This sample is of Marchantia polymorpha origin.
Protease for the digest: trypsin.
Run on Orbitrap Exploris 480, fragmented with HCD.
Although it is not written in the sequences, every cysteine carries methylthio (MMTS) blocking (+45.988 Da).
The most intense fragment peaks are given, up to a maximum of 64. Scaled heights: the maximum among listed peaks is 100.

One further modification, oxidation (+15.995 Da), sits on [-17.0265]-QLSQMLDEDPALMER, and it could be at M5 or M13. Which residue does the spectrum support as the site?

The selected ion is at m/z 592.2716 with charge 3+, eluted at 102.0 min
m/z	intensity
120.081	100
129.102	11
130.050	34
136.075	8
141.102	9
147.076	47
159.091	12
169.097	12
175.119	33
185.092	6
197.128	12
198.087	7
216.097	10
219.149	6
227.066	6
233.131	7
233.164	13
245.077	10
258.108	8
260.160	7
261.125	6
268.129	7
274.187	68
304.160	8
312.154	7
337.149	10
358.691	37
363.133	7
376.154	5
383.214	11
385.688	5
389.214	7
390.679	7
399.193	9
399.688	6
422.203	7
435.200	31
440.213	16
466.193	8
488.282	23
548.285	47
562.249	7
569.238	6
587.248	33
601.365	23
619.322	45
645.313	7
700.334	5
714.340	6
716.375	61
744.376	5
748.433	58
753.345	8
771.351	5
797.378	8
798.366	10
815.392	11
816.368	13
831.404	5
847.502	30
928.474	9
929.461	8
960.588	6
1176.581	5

Take y4 at 548.285, y5 at 619.322 and y6 at 716.375: this evidence fits M5 and not M13. [-17.0265]-QLSQM[+15.9949]LDEDPALMER, modified at M5.

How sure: 99%
Fragment matches:
y1: 175.119
y2: 304.160
y3: 435.200
y4: 548.285
y5: 619.322
y6: 716.375
y6++: 358.691
y7: 831.404
b3: 312.154
b4: 440.213
b5: 587.248
b6: 700.334
b4-H2O: 422.203
b5-H2O: 569.238
a2: 197.128
int. SQM[+15.9949]: 363.133
int. M[+15.9949]LD: 376.154